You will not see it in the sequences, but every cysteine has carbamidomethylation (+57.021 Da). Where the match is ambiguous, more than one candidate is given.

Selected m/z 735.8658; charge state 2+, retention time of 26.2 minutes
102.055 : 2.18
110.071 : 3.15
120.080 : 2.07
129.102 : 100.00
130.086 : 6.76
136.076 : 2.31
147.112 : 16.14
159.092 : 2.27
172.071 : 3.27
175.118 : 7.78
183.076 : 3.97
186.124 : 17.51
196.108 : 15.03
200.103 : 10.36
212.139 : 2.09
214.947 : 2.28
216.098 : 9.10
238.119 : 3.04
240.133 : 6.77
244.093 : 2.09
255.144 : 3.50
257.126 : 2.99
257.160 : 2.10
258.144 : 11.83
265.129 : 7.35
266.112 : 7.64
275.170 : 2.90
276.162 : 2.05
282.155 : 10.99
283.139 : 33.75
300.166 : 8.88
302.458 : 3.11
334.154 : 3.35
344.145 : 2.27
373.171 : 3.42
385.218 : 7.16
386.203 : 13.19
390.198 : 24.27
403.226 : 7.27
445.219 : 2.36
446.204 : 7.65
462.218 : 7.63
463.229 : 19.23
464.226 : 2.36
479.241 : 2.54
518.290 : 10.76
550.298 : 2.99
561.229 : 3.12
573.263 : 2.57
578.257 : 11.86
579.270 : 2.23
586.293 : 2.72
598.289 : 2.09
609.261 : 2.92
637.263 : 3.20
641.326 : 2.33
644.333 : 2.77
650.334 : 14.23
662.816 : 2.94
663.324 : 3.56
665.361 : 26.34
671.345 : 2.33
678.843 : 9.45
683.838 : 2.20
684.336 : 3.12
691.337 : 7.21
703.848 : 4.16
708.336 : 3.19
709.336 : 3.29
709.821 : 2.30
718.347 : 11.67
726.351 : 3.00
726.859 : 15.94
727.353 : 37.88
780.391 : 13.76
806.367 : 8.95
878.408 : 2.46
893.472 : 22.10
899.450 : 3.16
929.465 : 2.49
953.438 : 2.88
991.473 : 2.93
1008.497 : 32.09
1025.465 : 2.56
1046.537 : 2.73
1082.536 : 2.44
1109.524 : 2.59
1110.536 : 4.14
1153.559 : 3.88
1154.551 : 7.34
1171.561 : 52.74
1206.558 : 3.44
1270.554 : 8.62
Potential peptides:
1. NGKYDLDFKNEK (secure)
Mass error: +1.4 ppm | Share of listed intensity explained: 71% | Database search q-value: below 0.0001 | Residues the ladder does not order: none
Fragment matches:
Imm-E 102.06
Imm-F 120.08
y1-18 129.10
y1-17 130.09
Imm-Y 136.08
y1 147.11
b2 172.07
int. GK 186.12
int. NE-28 216.10
int. NE 244.09
y2-18 258.14
b3-18 282.16
b3-17 283.14
b3 300.17
int. DLD 344.15
y3-17 373.17
y3 390.20
b4-18 445.22
b4-17 446.20
b4 463.23
y4 518.29
b5-17 561.23
b5 578.26
b10^2 598.29
y10-18^2 641.33
y10^2 650.33
b11^2 662.82
y5 665.36
y11^2 678.84
b6 691.34
p-18^2 726.86
p-17^2 727.35
y6 780.39
b7 806.37
y7 893.47
b8 953.44
y8-17 991.47
y8 1008.50
y9-18 1153.56
y9 1171.56

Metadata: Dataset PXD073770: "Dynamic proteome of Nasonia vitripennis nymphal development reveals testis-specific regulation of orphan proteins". Species: Nasonia vitripennis. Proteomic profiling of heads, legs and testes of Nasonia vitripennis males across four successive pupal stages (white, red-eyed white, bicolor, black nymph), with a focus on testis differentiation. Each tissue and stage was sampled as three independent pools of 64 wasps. Protein digestion was performed with trypsin. Acquisition was done on Q Exactive HF.